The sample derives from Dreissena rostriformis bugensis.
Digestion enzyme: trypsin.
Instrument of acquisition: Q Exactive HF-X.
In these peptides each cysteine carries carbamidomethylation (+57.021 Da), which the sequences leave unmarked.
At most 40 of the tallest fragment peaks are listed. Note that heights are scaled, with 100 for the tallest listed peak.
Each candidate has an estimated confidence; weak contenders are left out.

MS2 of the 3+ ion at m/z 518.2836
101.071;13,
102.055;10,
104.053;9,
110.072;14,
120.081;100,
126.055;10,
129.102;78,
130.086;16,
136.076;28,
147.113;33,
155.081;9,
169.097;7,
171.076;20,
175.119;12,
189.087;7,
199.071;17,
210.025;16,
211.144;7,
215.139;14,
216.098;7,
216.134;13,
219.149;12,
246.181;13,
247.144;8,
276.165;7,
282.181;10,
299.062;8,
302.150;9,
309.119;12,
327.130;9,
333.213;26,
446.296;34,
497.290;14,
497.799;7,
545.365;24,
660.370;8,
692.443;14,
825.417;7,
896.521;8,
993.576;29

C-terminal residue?
Lysine, K.

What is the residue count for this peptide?
14 residues in total.

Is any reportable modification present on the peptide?
No.

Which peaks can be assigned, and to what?
147.11 = y(1), 246.18 = y(2), 333.21 = y(3), 446.30 = y(4), 545.37 = y(5), 896.52 = y(8), 993.58 = y(9), 497.29 = y(9)²⁺, 129.10 = y(1)-H2O, 130.09 = y(1)-NH3, 215.14 = y(4)-NH3²⁺, 660.37 = y(12)-NH3²⁺, 199.07 = b(2)-H2O, 327.13 = b(3)-H2O, 102.06 = a(1), 189.09 = a(2), 155.08 = internal-PG, 216.10 = internal-SQ, 216.13 = internal-SK, 219.15 = internal-FV-CO, 247.14 = internal-FV, 302.15 = internal-PGF, 101.07 = imm(Q), 120.08 = imm(F)

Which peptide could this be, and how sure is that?
ESQSKPGFFVLSVK
Estimated probability: 0.99
Could also be: none

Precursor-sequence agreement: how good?
The error is -0.5 ppm, given a calculated m/z of 518.2838.

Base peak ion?
m/z 120.081: imm(F), the immonium ion of phenylalanine.

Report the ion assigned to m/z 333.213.
That peak, m/z 333.213, is y(3): the last 3 residues (SVK), charge 1+.

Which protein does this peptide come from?
protein-tyrosine-phosphatase (DPMN_168460, A0A9D4IZN8, Dreissena polymorpha), residues 93 to 106.